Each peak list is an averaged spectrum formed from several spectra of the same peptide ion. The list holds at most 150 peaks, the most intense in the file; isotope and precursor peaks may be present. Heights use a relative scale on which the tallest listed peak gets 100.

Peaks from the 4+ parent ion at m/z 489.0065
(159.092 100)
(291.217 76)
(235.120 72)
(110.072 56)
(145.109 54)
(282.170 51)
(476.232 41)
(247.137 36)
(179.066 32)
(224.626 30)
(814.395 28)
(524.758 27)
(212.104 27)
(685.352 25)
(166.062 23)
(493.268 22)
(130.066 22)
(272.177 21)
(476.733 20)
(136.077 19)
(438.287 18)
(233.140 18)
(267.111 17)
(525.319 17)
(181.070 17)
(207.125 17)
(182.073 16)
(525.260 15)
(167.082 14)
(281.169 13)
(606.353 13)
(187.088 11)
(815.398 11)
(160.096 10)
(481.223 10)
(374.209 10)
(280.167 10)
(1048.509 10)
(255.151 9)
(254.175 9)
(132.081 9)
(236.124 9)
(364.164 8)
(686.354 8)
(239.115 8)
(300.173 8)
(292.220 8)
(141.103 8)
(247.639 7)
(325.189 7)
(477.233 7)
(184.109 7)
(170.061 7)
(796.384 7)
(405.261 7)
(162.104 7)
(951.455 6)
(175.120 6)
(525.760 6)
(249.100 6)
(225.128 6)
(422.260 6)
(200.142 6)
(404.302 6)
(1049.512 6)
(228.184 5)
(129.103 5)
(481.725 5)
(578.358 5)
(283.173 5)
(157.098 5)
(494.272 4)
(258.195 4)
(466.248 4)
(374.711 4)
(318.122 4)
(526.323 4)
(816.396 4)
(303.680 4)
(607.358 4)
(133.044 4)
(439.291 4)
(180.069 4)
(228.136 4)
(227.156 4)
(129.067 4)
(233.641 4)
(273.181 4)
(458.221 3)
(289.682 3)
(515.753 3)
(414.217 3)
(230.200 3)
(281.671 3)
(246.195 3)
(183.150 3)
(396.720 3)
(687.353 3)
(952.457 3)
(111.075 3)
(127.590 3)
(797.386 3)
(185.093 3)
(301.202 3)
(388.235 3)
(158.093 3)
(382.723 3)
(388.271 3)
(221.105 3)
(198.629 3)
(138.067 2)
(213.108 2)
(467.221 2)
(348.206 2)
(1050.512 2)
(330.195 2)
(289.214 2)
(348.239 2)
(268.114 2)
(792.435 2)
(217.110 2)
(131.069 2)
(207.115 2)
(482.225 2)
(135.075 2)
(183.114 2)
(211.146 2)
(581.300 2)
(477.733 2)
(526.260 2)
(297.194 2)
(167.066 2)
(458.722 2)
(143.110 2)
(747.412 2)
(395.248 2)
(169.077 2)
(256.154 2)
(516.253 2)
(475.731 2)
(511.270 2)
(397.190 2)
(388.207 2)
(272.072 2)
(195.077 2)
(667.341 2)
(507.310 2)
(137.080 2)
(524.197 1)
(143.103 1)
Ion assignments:
- y1 +K[iTRAQ4plex], 291.217
- y2 +F, 438.287
- y3 +S, 525.319
- y4 +C[Carbamidomethyl], 685.352
- y5 +E, 814.395
- y6 +H, 951.455
- y6^2+, 476.232
- y7 +P, 1048.509
- y7^2+, 524.758
- y8^2+ +I, 581.300
- b1 +[iTRAQ4plex]-H, 282.170
- b3 +PN, 493.268
- b3^2+, 247.137
- b4 +L, 606.353
- b4^2+, 303.680
- b5 +W, 792.435
- b5^2+, 396.720
- y3-H2O, 507.310
- y4-H2O, 667.341
- y5-H2O, 796.384
- y6-H2O^2+, 467.221
- y7-H2O^2+, 515.753
- b5-NH3^2+, 388.207
- a1, 254.175
- a4, 578.358
- int. IP-CO, 183.150
- int. PN-CO, 184.109
- int. NL-CO, 200.142
- int. PH-CO, 207.125
- int. IP, 211.146
- int. PN, 212.104
- int. NL, 228.136
- int. PH, 235.120
- int. HE-CO, 239.115
- int. HE-H2O, 249.100
- int. HE, 267.111
- int. LW-CO, 272.177
- int. LW, 300.173
- int. PNL, 325.189
- int. IPH, 348.206
- int. PHE, 364.164
- int. NLW, 414.217
- int. PNLW, 511.270
- int. PHEC[Carbamidomethyl], 524.197
- imm. H, 110.072
- imm. C(cam), 133.044
- imm. W, 159.092
- tag ion, 145.109
- imm. H isotope, 111.075
- imm. W isotope, 160.096
- int. PN isotope, 213.108
- int. PH isotope, 236.124
- b3^2+ isotope, 247.639
- int. HE isotope, 268.114
- int. LW-CO isotope, 273.181
- b1 isotope, 283.173
- y1 isotope, 292.220
- y2 isotope, 439.291
- y6^2+ isotope, 476.733
- y6^2+ 2nd isotope, 477.233
- y6^2+ 3rd isotope, 477.733
- b3 isotope, 494.272
- y7-H2O^2+ isotope, 516.253
- y7^2+ isotope, 525.260
- y7^2+ 2nd isotope, 525.760
- y7^2+ 3rd isotope, 526.260
- y3 isotope, 526.323
- b4 isotope, 607.358
- y4 isotope, 686.354
- y4 2nd isotope, 687.353
- y5-H2O isotope, 797.386
- y5 isotope, 815.398
- y5 2nd isotope, 816.396
- y6 isotope, 952.457
- y7 isotope, 1049.512
- y7 2nd isotope, 1050.512
Ranked matches:
1) [iTRAQ4plex]-HPNLWIPHEC[Carbamidomethyl]SFK[iTRAQ4plex], confident, 99%
Mods: an iTRAQ 4-plex tag on the N-terminus, carbamidomethylation on C10 and an iTRAQ 4-plex tag on K13
Molecular formula: C85[13C]6H133N23[15N]2O21S
Explained intensity: 69%
Residues whose order the peaks leave open: P2-N3

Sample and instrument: The specimen is from Plasmodium falciparum. The fragments were produced by HCD.